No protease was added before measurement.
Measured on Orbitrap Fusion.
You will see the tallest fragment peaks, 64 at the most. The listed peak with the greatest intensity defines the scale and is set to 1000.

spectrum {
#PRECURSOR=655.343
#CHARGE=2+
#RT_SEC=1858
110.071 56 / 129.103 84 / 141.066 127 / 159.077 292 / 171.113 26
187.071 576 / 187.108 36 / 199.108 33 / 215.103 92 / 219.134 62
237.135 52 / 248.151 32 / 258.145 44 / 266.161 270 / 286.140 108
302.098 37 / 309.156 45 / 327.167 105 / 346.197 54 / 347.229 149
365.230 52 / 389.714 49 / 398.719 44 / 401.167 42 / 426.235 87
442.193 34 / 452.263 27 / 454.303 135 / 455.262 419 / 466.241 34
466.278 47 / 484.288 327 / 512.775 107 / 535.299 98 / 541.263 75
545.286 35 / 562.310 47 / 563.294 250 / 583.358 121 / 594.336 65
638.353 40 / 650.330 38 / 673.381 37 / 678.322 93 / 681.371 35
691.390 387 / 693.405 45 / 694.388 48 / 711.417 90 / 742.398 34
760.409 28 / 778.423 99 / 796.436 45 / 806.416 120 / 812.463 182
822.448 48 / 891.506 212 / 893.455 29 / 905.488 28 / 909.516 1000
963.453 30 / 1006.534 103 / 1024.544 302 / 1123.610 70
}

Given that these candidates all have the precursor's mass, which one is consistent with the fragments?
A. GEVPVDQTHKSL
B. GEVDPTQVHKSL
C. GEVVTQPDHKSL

B = GEVDPTQVHKSL. Compare the matched b and y ions: 10 for A, 16 for B and 10 for C.

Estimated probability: 99%
Fragment ions:
| m/z | ion |
|---|---|
| 909.516 | y8 |
| 187.071 | b2 |
| 455.262 | y8^2+ |
| 691.390 | int(PTQVHK) |
| 484.288 | y4 |
| 1024.544 | y9 |
| 159.077 | a2 |
| 266.161 | int(HK) |
| 563.294 | int(PTQVH) |
| 891.506 | y8-H2O |
| 812.463 | y7 |
| 347.229 | y3 |
| 583.358 | y5 |
| 286.140 | b3 |
| 512.775 | y9^2+ |
| 327.167 | int(PTQ) |
| 1006.534 | y9-H2O |
| 215.103 | int(VD) |
| 711.417 | y6 |
| 426.235 | int(PTQV) |
| 1123.610 | y10 |
| 219.134 | y2 |
| 110.071 | immonium H |
| 237.135 | int(VH) |
| 365.230 | int(VHK) |
| 694.388 | y6-NH3 |
| 466.278 | y4-H2O |
| 562.310 | y10^2+ |
| 309.156 | int(PTQ-H2O) |
| 693.405 | y6-H2O |
| 258.145 | a3 |
| 401.167 | b4 |
| 187.108 | int(VD-CO) |
| 466.241 | int(TQVH) |
| 442.193 | int(DPTQ) |
| 199.108 | int(PT) |
| 963.453 | b9 |
| 452.263 | int(VHKS) |
| 171.113 | int(PT-CO) |